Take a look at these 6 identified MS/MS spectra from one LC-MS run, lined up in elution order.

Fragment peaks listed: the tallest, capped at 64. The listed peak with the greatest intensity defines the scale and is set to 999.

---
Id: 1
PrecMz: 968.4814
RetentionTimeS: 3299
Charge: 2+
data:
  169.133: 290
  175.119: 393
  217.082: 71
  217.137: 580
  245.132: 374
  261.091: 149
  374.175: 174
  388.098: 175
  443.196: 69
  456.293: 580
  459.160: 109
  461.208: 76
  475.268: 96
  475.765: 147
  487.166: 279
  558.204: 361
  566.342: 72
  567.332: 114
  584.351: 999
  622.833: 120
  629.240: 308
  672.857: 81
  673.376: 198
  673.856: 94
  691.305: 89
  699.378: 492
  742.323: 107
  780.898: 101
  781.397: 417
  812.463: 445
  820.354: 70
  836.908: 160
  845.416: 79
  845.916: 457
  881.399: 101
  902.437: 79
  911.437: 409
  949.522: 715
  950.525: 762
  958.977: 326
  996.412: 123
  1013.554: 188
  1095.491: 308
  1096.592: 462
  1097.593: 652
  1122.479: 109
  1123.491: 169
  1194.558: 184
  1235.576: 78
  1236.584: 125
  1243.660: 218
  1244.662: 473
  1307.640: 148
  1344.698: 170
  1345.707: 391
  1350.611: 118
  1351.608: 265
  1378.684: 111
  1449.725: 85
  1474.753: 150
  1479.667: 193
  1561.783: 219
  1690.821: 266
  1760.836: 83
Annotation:
m/z 175.119: y1
m/z 456.293: y4
m/z 584.351: y5
m/z 699.378: y6
m/z 812.463: y7
m/z 949.522: y8
m/z 475.268: y8^2
m/z 1096.592: y9
m/z 1243.660: y10
m/z 1344.698: y11
m/z 672.857: y11^2
m/z 780.898: y13^2
m/z 845.416: y14^2
m/z 245.132: b2
m/z 374.175: b3
m/z 461.208: b4
m/z 691.305: b6
m/z 1235.576: b10
m/z 1350.611: b11
m/z 836.908: y14-NH3^2
m/z 443.196: b4-H2O
m/z 820.354: b7-H2O
m/z 217.137: a2
m/z 217.082: internal-ES
m/z 261.091: internal-ME
m/z 781.397: y13^2 13C
m/z 845.916: y14^2 13C
m/z 950.525: y8 13C
m/z 1097.593: y9 13C
m/z 1236.584: b10 13C
m/z 1244.662: y10 13C
m/z 1345.707: y11 13C
m/z 1351.608: b11 13C
Matches:
1) IMESETFFHLDQPAIR picked at isotope +2 | confident, 99%
Chemical formula: C87H132N22O26S; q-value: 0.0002

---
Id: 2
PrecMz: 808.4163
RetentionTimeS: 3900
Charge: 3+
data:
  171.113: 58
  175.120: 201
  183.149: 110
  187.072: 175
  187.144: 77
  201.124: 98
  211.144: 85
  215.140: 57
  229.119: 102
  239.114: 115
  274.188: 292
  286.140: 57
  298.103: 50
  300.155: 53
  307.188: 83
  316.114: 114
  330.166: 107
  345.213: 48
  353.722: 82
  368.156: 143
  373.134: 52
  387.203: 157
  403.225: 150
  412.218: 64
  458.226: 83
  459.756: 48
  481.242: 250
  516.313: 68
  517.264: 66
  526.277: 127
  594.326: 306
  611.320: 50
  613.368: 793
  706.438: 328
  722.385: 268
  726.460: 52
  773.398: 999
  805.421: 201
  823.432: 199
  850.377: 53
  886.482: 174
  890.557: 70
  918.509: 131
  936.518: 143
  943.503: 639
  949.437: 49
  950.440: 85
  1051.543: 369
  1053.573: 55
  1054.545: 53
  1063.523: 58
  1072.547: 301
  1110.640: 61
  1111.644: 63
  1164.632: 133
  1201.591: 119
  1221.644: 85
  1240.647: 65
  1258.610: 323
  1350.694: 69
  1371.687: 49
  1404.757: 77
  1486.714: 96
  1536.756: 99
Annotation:
m/z 175.120: y1
m/z 274.188: y2
m/z 516.313: y4
m/z 613.368: y5
m/z 307.188: y5^2
m/z 773.398: y6
m/z 387.203: y6^2
m/z 886.482: y7
m/z 943.503: y8
m/z 1072.547: y9
m/z 1201.591: y10
m/z 1258.610: y11
m/z 1371.687: y12
m/z 1486.714: y13
m/z 239.114: b2
m/z 368.156: b3
m/z 481.242: b4
m/z 594.326: b5
m/z 722.385: b6
m/z 823.432: b7
m/z 412.218: b7^2
m/z 936.518: b8
m/z 1051.543: b9
m/z 526.277: b9^2
m/z 1164.632: b10
m/z 1221.644: b11
m/z 1350.694: b12
m/z 1536.756: b14
m/z 1054.545: y9-H2O
m/z 805.421: b7-H2O
m/z 918.509: b8-H2O
m/z 459.756: b8-H2O^2
m/z 517.264: b9-H2O^2
m/z 171.113: internal-LG
m/z 183.149: internal-PL-CO
m/z 187.072: internal-GE
m/z 187.144: internal-TI-CO
m/z 201.124: internal-ID-CO
m/z 211.144: internal-PL
m/z 215.140: internal-TI
m/z 229.119: internal-ID
m/z 286.140: internal-DLG
m/z 298.103: internal-GEE-H2O
m/z 300.155: internal-LGE
m/z 316.114: internal-GEE
m/z 330.166: internal-TID
m/z 373.134: internal-GEEG
m/z 458.226: internal-QTID
Matches:
1) THELIQTIDLGEEGIC[Carbamidomethyl]PLEVR picked at isotope +1 | confident, 99%
Chemical formula: C104H172N28O36S; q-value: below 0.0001

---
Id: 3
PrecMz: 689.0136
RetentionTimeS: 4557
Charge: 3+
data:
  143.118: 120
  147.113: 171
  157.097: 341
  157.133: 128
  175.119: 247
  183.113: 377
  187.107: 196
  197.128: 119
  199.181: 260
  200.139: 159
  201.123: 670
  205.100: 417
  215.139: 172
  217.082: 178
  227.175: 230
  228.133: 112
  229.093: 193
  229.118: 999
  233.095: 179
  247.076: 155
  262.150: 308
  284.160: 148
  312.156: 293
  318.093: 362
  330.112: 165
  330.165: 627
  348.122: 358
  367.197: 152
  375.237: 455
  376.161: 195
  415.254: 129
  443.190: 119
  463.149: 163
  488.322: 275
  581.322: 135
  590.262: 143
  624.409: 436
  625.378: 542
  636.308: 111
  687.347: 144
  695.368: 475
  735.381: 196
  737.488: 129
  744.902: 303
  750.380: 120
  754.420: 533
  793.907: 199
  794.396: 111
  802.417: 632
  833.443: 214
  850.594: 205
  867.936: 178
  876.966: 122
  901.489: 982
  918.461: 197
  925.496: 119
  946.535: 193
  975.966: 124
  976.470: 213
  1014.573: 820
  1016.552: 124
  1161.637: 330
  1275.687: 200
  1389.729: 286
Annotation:
m/z 175.119: y1
m/z 262.150: y2
m/z 375.237: y3
m/z 488.322: y4
m/z 625.378: y5
m/z 754.420: y6
m/z 901.489: y7
m/z 1014.573: y8
m/z 1161.637: y9
m/z 581.322: y9^2
m/z 1275.687: y10
m/z 1389.729: y11
m/z 695.368: y11^2
m/z 744.902: y12^2
m/z 802.417: y13^2
m/z 867.936: y14^2
m/z 918.461: y15^2
m/z 975.966: y16^2
m/z 229.118: b2
m/z 330.165: b3
m/z 793.907: y13-NH3^2
m/z 312.156: b3-H2O
m/z 201.123: a2
m/z 199.181: internal-II-CO
m/z 205.100: internal-TM-CO
m/z 217.082: internal-DT
m/z 227.175: internal-II
m/z 229.093: internal-NN
m/z 233.095: internal-TM
m/z 247.076: internal-MD
m/z 330.112: internal-DTM-H2O
m/z 348.122: internal-DTM
m/z 376.161: internal-NNF
m/z 443.190: internal-DVNN
m/z 463.149: internal-DTMD
m/z 976.470: y16^2 13C
Matches:
1) LDTMDVNNFLFEHIISR picked at isotope +1 | confident, 99%
Chemical formula: C92H142N24O28S; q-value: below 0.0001

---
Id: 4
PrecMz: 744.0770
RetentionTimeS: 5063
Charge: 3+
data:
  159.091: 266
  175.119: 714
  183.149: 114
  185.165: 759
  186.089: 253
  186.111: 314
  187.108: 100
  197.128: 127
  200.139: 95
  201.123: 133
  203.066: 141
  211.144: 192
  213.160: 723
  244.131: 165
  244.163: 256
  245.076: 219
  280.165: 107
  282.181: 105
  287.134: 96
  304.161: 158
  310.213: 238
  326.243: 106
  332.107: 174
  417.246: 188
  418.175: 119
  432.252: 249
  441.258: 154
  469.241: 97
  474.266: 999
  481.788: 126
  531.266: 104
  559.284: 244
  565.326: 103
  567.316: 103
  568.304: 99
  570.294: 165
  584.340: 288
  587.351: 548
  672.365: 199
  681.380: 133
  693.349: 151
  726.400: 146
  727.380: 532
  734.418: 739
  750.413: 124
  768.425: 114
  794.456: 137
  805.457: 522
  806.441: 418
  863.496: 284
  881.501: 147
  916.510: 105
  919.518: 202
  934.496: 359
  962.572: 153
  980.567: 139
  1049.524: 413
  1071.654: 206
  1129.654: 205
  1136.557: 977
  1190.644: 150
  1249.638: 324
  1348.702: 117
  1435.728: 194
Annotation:
m/z 175.119: y1
m/z 304.161: y2
m/z 417.246: y3
m/z 474.266: y4
m/z 587.351: y5
m/z 734.418: y6
m/z 805.457: y7
m/z 934.496: y8
m/z 1049.524: y9
m/z 1136.557: y10
m/z 1249.638: y11
m/z 1348.702: y12
m/z 1435.728: y13
m/z 213.160: b2
m/z 326.243: b3
m/z 584.340: b6
m/z 881.501: b9
m/z 980.567: b10
m/z 287.134: y2-NH3
m/z 567.316: b6-NH3
m/z 863.496: b9-H2O
m/z 962.572: b10-H2O
m/z 185.165: a2
m/z 183.149: internal-PL-CO
m/z 187.108: internal-SV
m/z 201.123: internal-LS
m/z 203.066: internal-SD
m/z 211.144: internal-PL
m/z 245.076: internal-DE
m/z 332.107: internal-SDE
Matches:
1) IVLSGNPLSVISDEAFIGLER picked at isotope +1 | confident, 99%
Chemical formula: C100H165N25O32; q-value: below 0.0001

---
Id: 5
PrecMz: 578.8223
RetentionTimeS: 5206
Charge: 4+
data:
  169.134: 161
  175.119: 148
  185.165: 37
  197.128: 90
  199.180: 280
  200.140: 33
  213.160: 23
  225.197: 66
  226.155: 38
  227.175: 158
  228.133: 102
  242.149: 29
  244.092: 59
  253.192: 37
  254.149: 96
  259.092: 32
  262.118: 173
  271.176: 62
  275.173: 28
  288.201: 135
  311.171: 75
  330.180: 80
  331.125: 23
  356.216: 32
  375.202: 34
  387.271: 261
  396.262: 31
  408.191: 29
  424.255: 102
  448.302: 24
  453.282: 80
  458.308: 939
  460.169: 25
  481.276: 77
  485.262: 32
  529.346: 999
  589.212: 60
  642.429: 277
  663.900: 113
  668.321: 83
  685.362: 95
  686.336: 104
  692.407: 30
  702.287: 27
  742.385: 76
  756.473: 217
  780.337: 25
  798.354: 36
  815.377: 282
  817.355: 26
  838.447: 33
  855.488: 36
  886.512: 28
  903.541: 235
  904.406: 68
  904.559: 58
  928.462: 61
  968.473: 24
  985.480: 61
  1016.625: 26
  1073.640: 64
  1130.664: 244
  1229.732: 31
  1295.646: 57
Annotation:
m/z 175.119: y1
m/z 288.201: y2
m/z 387.271: y3
m/z 458.308: y4
m/z 529.346: y5
m/z 642.429: y6
m/z 756.473: y7
m/z 903.541: y8
m/z 1016.625: y9
m/z 1073.640: y10
m/z 1130.664: y11
m/z 1229.732: y12
m/z 663.900: y13^2
m/z 692.407: y14^2
m/z 227.175: b2
m/z 356.216: b3
m/z 485.262: b4
m/z 686.336: b6
m/z 815.377: b7
m/z 928.462: b8
m/z 985.480: b9
m/z 1295.646: b13
m/z 271.176: y2-NH3
m/z 886.512: y8-NH3
m/z 668.321: b6-H2O
m/z 798.354: b7-NH3
m/z 199.180: a2
m/z 169.134: internal-PV-CO
m/z 185.165: internal-VL-CO
m/z 197.128: internal-PV
m/z 200.140: internal-NL-CO
m/z 213.160: internal-VL
m/z 228.133: internal-NL
m/z 242.149: internal-AAV
m/z 244.092: internal-NE
m/z 254.149: internal-GPV
m/z 259.092: internal-EE
m/z 262.118: internal-FN
m/z 311.171: internal-GPVG
m/z 331.125: internal-ESN
m/z 375.202: internal-IFN
m/z 424.255: internal-PVGGI
m/z 460.169: internal-EESN
Matches:
1) LIEESNELGPVGGIFNLAAVLR picked at isotope +1 | confident, 99%
Chemical formula: C104H171N27O32; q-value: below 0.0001

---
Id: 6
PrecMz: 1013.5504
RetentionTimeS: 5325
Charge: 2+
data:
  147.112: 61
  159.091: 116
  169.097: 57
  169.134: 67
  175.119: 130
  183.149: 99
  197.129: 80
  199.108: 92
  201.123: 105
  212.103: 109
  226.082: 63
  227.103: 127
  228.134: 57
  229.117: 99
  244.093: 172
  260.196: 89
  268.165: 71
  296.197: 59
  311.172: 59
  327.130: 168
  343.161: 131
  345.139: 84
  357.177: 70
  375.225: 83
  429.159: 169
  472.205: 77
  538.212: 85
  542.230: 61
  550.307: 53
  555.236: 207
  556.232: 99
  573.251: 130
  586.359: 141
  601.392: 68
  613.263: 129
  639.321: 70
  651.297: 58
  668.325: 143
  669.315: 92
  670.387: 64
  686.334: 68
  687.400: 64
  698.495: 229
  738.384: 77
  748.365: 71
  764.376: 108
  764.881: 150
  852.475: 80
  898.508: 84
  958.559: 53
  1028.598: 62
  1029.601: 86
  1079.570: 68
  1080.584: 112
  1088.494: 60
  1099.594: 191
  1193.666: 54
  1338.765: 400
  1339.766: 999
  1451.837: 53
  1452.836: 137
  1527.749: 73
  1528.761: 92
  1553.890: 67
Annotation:
m/z 147.112: y1
m/z 260.196: y2
m/z 375.225: y3
m/z 601.392: y5
m/z 1028.598: y9
m/z 1338.765: y12
m/z 1451.837: y13
m/z 898.508: y16^2
m/z 229.117: b2
m/z 343.161: b3
m/z 472.205: b4
m/z 573.251: b5
m/z 686.334: b6
m/z 555.236: b5-H2O
m/z 556.232: b5-NH3
m/z 668.325: b6-H2O
m/z 669.315: b6-NH3
m/z 201.123: a2
m/z 311.172: internal-PNV
m/z 327.130: internal-NET-H2O
m/z 345.139: internal-NET
m/z 357.177: internal-LNE
m/z 1029.601: y9 13C
m/z 1339.766: y12 13C
m/z 1452.836: y13 13C
Matches:
1) DLNETLPNVAEQVLLDLK picked at isotope +2 | probable, 90%
2) DLNETLPN[Deamidated]VAEQVLLDLK picked at isotope +1 | unlikely, 10%
The extra dalton could be deamidation or an isotope peak.
Chemical formula: C89H150N22O31; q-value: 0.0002

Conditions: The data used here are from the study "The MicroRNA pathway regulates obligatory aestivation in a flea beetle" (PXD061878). The specimen is from Psylliodes chrysocephalus. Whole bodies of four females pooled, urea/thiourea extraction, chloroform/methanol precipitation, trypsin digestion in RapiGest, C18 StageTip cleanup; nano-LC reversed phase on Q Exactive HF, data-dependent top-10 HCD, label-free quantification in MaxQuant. Digestion was done with trypsin. The spectra were recorded with HCD fragmentation.